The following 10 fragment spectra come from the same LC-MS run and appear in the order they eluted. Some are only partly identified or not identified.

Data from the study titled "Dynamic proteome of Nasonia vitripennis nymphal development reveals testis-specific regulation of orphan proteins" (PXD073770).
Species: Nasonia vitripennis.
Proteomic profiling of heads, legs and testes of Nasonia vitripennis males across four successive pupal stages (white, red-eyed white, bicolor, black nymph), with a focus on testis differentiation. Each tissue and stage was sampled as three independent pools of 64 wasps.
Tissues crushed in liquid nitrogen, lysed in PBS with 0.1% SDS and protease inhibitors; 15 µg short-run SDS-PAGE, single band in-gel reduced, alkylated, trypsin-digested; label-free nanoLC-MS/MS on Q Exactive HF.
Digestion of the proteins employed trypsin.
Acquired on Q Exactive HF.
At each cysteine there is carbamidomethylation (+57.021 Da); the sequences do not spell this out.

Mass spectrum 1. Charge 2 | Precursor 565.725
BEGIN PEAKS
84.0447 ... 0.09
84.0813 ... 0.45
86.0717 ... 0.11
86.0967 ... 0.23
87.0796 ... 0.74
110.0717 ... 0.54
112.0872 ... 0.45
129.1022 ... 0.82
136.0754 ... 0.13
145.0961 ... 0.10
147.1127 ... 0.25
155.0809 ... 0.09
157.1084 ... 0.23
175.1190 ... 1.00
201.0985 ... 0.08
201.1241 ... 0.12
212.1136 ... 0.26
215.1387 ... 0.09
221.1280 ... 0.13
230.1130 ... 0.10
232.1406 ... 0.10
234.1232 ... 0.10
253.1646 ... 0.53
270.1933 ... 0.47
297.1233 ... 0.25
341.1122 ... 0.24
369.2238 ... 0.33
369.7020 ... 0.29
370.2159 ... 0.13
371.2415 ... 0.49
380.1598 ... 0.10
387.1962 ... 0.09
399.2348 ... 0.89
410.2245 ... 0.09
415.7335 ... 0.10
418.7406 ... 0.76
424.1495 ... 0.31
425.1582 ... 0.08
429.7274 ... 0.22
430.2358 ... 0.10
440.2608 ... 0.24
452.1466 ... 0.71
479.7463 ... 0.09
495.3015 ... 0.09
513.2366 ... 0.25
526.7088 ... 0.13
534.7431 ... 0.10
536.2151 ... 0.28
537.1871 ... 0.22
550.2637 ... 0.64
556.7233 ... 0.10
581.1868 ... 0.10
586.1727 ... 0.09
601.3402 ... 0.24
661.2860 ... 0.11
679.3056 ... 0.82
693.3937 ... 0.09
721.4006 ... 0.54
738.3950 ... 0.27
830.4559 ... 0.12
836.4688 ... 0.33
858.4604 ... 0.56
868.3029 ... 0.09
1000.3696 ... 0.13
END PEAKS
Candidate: not identified
Precursor neutral mass: 1129.435 Da

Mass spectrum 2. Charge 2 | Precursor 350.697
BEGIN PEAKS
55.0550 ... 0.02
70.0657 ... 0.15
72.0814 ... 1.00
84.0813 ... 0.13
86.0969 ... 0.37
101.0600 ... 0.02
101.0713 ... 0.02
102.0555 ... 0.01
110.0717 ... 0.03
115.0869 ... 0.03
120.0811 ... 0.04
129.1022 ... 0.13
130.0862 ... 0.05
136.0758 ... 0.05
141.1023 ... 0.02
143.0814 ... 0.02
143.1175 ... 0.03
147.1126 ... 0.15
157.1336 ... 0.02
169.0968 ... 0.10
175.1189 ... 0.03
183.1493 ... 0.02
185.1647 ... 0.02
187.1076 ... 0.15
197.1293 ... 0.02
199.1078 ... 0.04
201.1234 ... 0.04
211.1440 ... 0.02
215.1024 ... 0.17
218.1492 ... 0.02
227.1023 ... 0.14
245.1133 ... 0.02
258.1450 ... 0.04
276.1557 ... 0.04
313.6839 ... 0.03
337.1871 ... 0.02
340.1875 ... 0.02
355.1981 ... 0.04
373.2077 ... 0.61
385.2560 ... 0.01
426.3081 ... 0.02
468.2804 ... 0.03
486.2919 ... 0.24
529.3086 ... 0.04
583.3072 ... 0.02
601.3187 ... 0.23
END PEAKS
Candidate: unassigned
Precursor neutral mass: 699.379 Da

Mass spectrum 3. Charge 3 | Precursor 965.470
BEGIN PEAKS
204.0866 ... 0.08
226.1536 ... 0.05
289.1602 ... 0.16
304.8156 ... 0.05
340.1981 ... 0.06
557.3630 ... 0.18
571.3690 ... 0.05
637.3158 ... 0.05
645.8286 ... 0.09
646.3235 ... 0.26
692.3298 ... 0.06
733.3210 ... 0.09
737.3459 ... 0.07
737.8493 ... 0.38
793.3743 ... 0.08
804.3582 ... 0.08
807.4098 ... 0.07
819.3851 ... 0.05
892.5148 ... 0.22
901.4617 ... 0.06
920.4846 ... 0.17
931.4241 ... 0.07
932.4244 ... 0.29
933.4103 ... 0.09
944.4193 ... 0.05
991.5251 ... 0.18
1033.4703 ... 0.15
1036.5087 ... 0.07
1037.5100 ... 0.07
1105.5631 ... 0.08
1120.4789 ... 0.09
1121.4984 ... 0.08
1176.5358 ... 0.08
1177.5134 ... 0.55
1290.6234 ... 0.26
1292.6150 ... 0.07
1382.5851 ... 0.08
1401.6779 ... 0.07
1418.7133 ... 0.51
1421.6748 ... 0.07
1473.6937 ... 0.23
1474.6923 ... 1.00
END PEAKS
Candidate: not identified
Precursor neutral mass: 2893.388 Da

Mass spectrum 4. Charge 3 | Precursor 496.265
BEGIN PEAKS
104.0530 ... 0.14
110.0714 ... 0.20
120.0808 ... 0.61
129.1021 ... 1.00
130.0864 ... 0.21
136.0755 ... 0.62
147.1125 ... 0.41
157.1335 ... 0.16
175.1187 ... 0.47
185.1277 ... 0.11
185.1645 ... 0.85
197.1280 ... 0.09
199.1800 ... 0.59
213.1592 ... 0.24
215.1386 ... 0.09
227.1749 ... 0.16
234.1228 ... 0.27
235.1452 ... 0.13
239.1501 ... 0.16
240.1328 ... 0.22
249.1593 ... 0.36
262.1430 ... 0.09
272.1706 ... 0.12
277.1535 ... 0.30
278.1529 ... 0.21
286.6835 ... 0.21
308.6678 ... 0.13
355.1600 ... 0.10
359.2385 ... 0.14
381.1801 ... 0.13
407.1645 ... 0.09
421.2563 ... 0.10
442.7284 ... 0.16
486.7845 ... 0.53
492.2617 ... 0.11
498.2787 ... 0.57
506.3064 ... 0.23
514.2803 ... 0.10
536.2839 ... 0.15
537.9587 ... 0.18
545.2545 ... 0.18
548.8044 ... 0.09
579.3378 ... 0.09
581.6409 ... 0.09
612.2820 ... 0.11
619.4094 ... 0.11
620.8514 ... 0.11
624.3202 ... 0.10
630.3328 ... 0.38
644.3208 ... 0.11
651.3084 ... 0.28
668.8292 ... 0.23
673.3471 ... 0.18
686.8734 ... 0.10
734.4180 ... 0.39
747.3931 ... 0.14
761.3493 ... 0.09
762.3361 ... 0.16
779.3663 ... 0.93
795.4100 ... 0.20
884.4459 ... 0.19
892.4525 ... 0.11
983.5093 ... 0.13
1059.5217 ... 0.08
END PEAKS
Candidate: VFHDRLINTQDK via the M+1 peak
Confidence: long shot
Runners-up: QVIKAAQEDLSER (long shot)
Precursor neutral mass: 1485.773 Da (M+1 peak)
Fragment assignments (top candidate):
ion	m/z
immonium H	110.0714
immonium F	120.0808
y1-H2O	129.1021
y1-NH3	130.0864
y1	147.1125
y2	262.1430
b8^2	498.2787
b9^2	548.8044

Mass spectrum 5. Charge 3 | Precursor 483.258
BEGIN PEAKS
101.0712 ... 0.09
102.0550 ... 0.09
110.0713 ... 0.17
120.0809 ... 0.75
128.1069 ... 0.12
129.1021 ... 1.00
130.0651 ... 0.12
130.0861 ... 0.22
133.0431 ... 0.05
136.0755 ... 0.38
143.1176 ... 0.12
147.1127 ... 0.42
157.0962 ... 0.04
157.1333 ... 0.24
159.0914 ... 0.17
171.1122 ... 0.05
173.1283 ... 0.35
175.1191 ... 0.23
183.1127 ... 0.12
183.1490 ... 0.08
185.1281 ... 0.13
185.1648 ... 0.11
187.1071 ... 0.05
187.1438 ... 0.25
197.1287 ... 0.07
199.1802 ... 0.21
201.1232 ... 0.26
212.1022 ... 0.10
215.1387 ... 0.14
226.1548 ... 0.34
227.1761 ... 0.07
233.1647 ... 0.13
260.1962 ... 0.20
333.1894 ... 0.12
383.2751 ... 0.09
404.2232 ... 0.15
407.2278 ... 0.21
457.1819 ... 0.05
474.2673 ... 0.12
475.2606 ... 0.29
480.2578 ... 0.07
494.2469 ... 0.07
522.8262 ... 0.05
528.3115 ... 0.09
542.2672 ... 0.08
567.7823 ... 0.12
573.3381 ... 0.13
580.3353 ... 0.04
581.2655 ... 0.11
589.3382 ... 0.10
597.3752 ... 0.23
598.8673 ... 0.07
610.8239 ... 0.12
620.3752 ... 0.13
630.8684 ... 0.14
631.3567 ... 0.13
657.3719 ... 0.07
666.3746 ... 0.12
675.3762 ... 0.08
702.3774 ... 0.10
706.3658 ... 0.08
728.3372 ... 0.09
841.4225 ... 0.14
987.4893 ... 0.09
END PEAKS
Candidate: VTLFSGHVAEPKY
Confidence: likely
Precursor neutral mass: 1446.752 Da
Fragment assignments:
ion	m/z
immonium E	102.0550
immonium H	110.0713
immonium F	120.0809
immonium Y	136.0755
a2	173.1283
b2-H2O	183.1127
b2	201.1232
y3	407.2278
y9^2	494.2469
y10^2	567.7823
y9	987.4893
Probable co-eluting peptide: RILVDFSSPNVAK (3+), giving y1 147.1127, b3 383.2751, y5 528.3115, b5 597.3752, y7 702.3774

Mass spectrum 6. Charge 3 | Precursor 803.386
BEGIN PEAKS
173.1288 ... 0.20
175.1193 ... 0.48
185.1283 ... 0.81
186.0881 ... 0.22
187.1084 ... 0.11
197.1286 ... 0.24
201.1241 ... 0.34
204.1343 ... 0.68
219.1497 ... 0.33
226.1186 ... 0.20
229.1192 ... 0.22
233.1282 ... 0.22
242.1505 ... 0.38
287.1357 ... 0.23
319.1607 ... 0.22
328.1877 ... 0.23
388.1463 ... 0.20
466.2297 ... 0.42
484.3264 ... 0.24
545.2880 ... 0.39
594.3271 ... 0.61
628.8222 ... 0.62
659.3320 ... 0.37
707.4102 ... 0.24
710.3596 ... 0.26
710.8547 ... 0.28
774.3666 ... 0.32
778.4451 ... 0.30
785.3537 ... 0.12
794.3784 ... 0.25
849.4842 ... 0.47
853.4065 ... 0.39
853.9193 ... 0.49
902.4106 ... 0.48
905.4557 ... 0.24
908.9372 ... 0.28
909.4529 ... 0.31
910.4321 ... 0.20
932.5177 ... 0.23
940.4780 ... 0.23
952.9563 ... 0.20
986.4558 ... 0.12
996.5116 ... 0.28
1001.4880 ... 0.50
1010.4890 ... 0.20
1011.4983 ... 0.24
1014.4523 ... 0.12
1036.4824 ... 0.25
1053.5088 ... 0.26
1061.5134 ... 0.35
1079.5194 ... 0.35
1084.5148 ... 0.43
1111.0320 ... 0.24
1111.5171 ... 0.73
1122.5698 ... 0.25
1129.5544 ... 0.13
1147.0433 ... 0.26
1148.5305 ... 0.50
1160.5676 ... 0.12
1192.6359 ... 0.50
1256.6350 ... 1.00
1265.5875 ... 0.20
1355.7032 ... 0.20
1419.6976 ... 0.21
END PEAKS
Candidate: no confident match
Precursor neutral mass: 2407.136 Da
Seems to contain ions of: LAGGSDAQTGQYPYM[Oxidation]AAIKFDGK (3+), giving b2 185.1283, y2 204.1343, b3 242.1505, y3 319.1607, y4 466.2297, y5 594.3271, y6 707.4102, y7 778.4451, y8 849.4842, b11 986.4558, y9 996.5116, y11 1256.6350, y12 1419.6976

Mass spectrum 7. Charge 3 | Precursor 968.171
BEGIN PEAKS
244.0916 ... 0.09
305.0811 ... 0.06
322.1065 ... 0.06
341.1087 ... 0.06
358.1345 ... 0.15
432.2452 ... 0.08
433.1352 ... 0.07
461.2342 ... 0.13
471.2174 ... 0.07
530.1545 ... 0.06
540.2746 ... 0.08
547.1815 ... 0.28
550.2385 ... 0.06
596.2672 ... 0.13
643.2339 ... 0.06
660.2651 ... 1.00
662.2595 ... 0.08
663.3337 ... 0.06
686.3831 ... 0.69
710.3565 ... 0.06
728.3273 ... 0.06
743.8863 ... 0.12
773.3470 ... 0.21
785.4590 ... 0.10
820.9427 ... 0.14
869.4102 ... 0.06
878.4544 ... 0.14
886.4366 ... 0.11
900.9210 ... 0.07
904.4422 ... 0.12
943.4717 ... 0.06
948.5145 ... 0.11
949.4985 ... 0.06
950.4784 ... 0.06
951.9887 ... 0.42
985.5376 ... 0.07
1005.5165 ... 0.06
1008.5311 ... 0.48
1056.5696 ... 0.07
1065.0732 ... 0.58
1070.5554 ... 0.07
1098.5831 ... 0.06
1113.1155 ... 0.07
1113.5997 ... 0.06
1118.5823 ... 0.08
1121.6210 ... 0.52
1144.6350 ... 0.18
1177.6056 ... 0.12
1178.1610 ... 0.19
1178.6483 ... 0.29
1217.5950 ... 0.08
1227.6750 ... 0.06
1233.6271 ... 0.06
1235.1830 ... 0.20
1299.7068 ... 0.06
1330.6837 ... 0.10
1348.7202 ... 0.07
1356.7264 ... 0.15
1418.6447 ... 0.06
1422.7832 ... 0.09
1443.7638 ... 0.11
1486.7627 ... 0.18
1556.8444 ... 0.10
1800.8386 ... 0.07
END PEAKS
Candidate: unassigned
Precursor neutral mass: 2901.491 Da

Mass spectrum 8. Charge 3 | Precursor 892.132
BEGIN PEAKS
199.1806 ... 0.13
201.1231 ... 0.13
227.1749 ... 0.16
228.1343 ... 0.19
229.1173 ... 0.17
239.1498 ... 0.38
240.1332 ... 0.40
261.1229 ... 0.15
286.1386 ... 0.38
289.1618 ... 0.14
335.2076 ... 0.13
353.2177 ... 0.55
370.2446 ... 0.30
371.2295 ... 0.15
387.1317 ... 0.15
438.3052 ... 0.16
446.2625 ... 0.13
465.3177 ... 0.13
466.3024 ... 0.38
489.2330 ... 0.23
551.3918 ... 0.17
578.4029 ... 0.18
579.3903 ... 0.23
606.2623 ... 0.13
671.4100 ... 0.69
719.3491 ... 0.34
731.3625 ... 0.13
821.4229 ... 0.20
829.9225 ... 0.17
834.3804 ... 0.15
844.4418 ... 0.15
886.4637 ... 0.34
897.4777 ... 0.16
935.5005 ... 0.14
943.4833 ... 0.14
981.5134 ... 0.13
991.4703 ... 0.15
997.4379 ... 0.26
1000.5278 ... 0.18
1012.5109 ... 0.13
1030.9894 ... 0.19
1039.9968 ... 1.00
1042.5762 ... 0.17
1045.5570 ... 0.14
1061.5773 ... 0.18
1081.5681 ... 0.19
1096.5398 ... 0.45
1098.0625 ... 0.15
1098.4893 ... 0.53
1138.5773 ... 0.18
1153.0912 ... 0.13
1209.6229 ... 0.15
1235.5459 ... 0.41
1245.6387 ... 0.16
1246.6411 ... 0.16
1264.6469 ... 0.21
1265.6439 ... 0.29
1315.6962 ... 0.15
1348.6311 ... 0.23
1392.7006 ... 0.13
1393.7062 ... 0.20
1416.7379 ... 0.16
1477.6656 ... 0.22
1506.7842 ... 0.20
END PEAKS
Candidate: unknown
Precursor neutral mass: 2673.374 Da

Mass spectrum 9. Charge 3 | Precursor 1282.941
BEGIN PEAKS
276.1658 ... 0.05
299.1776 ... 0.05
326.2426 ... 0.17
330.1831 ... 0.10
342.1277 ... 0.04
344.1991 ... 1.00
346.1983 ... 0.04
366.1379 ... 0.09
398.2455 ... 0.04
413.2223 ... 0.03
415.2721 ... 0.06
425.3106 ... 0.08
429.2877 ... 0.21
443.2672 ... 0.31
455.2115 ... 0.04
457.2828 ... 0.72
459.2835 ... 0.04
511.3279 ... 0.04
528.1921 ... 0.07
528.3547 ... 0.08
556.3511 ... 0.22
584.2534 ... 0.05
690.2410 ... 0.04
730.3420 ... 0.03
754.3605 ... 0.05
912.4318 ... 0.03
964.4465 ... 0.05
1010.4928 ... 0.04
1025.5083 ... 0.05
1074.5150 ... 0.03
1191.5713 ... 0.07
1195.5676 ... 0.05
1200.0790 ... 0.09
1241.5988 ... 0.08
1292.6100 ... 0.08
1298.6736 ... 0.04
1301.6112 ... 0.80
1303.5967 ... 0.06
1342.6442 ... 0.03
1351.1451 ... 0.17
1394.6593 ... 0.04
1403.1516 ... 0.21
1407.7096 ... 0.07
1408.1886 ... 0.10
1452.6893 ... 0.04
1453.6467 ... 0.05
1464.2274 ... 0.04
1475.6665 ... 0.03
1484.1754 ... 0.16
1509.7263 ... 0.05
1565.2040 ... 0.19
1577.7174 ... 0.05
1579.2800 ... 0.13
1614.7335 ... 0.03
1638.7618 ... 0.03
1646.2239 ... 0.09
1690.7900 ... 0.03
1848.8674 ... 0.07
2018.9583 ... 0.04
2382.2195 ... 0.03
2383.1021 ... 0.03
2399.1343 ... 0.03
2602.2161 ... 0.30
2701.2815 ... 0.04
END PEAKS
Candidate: unassigned
Precursor neutral mass: 3845.801 Da

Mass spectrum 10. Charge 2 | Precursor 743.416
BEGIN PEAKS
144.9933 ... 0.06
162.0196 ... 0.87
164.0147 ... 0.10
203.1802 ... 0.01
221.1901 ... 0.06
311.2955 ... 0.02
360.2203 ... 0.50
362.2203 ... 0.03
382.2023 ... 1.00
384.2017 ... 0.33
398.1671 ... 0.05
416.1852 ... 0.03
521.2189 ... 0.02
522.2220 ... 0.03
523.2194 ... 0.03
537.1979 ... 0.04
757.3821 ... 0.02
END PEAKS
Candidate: unidentified
Precursor neutral mass: 1484.817 Da